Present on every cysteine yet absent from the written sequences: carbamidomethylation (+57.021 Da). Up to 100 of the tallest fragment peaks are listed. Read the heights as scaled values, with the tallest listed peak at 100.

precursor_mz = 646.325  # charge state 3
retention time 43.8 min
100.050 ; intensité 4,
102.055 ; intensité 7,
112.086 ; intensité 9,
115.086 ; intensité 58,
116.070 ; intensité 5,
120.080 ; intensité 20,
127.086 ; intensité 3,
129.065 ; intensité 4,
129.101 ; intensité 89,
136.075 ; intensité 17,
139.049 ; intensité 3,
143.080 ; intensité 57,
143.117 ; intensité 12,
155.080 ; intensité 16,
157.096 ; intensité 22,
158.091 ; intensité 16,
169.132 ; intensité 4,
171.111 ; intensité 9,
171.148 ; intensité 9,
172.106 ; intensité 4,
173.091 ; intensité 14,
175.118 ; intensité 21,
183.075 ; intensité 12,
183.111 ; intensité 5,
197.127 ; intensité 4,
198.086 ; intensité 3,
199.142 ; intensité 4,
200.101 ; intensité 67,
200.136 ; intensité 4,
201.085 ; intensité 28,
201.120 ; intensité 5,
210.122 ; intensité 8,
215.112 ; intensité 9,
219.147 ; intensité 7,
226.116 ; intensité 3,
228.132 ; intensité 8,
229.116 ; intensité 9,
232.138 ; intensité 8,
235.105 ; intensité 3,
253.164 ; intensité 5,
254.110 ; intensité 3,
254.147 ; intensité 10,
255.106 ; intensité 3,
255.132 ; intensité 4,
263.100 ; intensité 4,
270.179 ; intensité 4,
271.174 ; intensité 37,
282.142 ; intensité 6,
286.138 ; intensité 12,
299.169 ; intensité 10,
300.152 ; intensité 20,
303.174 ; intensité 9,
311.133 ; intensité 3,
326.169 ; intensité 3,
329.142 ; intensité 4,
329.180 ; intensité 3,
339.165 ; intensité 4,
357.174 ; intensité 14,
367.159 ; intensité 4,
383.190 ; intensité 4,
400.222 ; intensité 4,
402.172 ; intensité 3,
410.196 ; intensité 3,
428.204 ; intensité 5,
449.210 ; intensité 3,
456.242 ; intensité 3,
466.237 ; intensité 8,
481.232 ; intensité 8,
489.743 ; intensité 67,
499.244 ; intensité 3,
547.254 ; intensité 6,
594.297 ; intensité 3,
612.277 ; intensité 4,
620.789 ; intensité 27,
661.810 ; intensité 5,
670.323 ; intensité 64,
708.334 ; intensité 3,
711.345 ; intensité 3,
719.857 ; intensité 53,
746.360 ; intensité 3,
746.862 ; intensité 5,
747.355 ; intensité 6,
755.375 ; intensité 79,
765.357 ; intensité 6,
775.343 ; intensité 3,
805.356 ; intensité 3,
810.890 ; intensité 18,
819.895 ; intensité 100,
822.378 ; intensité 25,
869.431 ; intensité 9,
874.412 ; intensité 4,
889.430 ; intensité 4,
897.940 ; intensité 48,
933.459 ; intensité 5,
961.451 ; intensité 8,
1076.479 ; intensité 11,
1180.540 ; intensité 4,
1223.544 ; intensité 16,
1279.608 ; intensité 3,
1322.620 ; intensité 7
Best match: AAGVEAVVFDRGGNQYAGR [confident]
Elemental formula: C83H129N27O27
Monoisotopic mass: 1935.9551 Da
From protein: Large ribosomal subunit protein uL18 (rplR, P46788)
Residues: 94-112
Precursor neutral mass: 1935.953 Da
Stretches of unproven order: none
Annotation: y1 +R = 175.118; y2 +G = 232.138; y3 +A = 303.174; y4 +Y = 466.237; y5 +Q = 594.297; y6 +N = 708.334; y7 +G = 765.357; y8 +G = 822.378; y9++ +R = 489.743; y10++ +D = 547.254; y11++ +F = 620.789; y12++ +V = 670.323; y13++ +V = 719.857; y14++ +A = 755.375; y15++ +E = 819.895; y16++ +V = 869.431; y17++ +G = 897.940; y18++ +A = 933.459; b2 +AA = 143.080; b3 +G = 200.101; b4 +V = 299.169; b6 +EA = 499.244; y1-NH3 = 158.091; y2-NH3 = 215.112; y4-NH3 = 449.210; y8-NH3 = 805.356; y9-NH3 = 961.451; y10-NH3 = 1076.479; y11-NH3 = 1223.544; y11-NH3++ = 612.277; y12-NH3 = 1322.620; y12-NH3++ = 661.810; y13-NH3++ = 711.345; y14-NH3++ = 746.862; y15-H2O++ = 810.890; y17-NH3++ = 889.430; b5-H2O = 410.196; b6-H2O = 481.232; a2 = 115.086; a3 = 172.106; a4 = 271.174; int(AG) = 129.065; int(GV-CO) = 129.101; int(AV-CO) = 143.117; int(GV) = 157.096; int(AV) = 171.111; int(VV-CO) = 171.148; int(EA-CO) = 173.091; int(EA-H2O) = 183.075; int(VV) = 199.142; int(EA) = 201.085; int(VE-CO) = 201.120; int(AGV) = 228.132; int(VE) = 229.116; int(YA) = 235.105; int(FD) = 263.100; int(AVV) = 270.179; int(VEA-H2O) = 282.142; int(GVE) = 286.138; int(VEA) = 300.152; int(AGVE) = 357.174; immonium E = 102.055; immonium R-NH3 = 112.086; immonium F = 120.080; immonium Y = 136.075

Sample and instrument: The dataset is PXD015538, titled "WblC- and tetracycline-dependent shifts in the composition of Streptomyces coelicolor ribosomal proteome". Sample: Streptomyces coelicolor A3(2). The sample: strain: A3(2); material: 70S ribosome fraction; genotype: wild type; treatment: untreated. Proteolysis: trypsin. The spectra come from Q Exactive, and fragmentation was by HCD.